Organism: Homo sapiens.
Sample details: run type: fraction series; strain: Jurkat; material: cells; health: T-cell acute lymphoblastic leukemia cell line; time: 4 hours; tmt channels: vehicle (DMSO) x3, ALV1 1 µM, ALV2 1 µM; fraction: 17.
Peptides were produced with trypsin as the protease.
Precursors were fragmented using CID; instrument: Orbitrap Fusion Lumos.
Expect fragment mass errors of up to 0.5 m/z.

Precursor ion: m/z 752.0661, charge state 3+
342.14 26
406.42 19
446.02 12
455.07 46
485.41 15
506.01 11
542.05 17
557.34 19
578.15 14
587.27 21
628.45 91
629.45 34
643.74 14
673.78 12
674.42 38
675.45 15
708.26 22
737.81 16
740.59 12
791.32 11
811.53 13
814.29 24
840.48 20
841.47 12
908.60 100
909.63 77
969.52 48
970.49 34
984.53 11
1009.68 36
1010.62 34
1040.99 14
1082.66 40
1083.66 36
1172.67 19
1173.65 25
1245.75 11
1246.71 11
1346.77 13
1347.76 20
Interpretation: [+229.1629]-NNVAPDELYTPHSWLLR
Probability correct: 0.99
Mods: a TMT 6/10/11-plex tag on the N-terminus | Elemental formula: C100[13C]4H157N26[15N]O29 | Precursor mass error: +0.9 ppm | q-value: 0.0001 | Protein match: Lanosterol synthase (LSS, P48449) | Protein positions: 278-294 | Organism: Homo sapiens
Ions assigned:
  406.42 y6²⁺
  455.07 y7²⁺
  485.41 b7²⁺
  542.05 b8²⁺
  557.34 b3
  587.27 y4 or y9²⁺
  628.45 b4
  629.45 b4 M+1
  643.74 y10²⁺
  673.78 b10²⁺
  674.42 y5
  675.45 y5 M+1
  708.26 y11²⁺
  791.32 b12²⁺
  811.53 y6
  814.29 y13²⁺
  840.48 b6
  841.47 b6 M+1
  908.60 y7
  969.52 b7
  970.49 b7 M+1
  1009.68 y8
  1040.99 b16²⁺
  1082.66 b8
  1172.67 y9
  1245.75 b9
  1346.77 b10